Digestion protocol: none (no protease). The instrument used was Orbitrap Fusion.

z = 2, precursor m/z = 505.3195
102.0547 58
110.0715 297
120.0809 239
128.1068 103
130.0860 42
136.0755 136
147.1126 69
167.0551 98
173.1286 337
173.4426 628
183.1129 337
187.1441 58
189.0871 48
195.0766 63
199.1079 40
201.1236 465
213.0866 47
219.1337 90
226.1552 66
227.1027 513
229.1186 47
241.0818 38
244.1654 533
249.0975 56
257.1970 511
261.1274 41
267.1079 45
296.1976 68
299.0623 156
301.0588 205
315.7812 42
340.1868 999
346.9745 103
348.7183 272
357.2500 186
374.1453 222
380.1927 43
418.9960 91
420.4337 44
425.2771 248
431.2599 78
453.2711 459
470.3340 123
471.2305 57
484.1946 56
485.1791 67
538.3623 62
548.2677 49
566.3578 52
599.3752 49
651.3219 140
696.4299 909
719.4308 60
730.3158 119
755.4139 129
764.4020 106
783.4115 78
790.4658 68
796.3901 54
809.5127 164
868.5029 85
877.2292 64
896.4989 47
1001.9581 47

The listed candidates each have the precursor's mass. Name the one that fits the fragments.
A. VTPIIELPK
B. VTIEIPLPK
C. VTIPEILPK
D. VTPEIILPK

VTIPEILPK (C). Matches (b and y ions) = 6 for A, 7 for B, 9 for C and 6 for D.

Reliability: 0.99
Marked peaks: 102.05 = E immonium, 130.09 = y1-NH3, 147.11 = y1, 173.13 = a2, 183.11 = b2-H2O, 201.12 = b2, 226.16 = y2-H2O, 244.17 = y2, 296.20 = b3-H2O, 340.19 = internal IPE, 348.72 = y6 2+, 357.25 = y3, 453.27 = internal IPEI, 470.33 = y4, 599.38 = y5, 696.43 = y6, 809.51 = y7